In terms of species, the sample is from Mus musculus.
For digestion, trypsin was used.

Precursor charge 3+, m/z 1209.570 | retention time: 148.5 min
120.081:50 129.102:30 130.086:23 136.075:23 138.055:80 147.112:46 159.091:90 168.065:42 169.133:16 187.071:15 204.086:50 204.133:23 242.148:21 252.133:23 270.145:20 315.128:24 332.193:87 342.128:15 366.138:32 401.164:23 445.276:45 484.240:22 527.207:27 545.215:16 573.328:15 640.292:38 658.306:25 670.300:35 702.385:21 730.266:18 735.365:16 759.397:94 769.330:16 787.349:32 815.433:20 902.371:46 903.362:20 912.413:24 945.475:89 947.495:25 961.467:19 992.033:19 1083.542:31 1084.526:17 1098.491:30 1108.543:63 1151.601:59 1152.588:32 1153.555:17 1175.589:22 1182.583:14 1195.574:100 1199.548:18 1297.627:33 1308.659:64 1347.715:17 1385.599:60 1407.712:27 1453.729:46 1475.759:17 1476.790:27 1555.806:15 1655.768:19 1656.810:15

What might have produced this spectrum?
ETEGQLEDPVTGEPATWMTFVISYWGEQIGQK
How sure: 99%

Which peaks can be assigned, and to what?
1195.57 → y10
759.40 → y7
159.09 → imm(W)
945.48 → y8
332.19 → y3
1308.66 → y11
1108.54 → y9
1385.60 → b13
120.08 → imm(F)
147.11 → y1
902.37 → b8
445.28 → y4
640.29 → b6-H2O
787.35 → b7
129.10 → y1-H2O
1098.49 → b10
1407.71 → y12
527.21 → b5-H2O
658.31 → b6
315.13 → internal-EGQ
130.09 → y1-NH3
136.08 → imm(Y)
252.13 → internal-PAT-H2O
484.24 → internal-PVTGE
242.15 → internal-QL
702.39 → y6
270.15 → internal-PAT
1199.55 → b11
545.22 → b5
769.33 → b7-H2O
573.33 → y5
342.13 → b3-H2O
187.07 → internal-EG

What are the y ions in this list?
y1, y3, y4, y5, y6, y7, y8, y9, y10, y11 and y12.

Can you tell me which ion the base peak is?
The ion at m/z 1195.574 is y10, corresponding to the last 10 residues (SYWGEQIGQK), charge 1+.

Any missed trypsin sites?
The peptide contains none.